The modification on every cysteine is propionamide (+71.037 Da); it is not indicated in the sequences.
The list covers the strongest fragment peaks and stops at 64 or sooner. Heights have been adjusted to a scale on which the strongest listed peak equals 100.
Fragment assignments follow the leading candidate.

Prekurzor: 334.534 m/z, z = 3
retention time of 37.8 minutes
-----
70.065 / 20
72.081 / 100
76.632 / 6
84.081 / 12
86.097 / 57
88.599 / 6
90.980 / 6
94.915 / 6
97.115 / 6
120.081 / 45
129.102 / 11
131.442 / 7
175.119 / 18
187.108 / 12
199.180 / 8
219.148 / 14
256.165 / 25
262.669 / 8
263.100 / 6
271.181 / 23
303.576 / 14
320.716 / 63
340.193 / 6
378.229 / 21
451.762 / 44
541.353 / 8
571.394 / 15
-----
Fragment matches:
imm(P) 70.07
imm(V) 72.08
imm(L/I) 86.10
imm(F) 120.08
y1 175.12
a2 219.15
y4-NH3^2 262.67
internal FD 263.10
y4^2 271.18
y5^2 320.72
y6^2 378.23
y7^2 451.76
y4 541.35
Putative IDs:
  VFDVPIRR (prob. 0.99)
PTMs: none
Formula: C46H76N14O11
Explained intensity: 75%
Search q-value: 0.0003
Protein: F-box only protein 3 (FBXO3, A6H7H7)
Residues: 455-462
Species: Bos taurus
Observed mass: 1000.580 Da
Order not shown by the fragments: P5-R7

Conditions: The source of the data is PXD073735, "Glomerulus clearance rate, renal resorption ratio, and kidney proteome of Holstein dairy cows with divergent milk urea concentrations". The sample comes from Bos taurus. The proteins had been digested by trypsin. Data acquired on Q Exactive HF.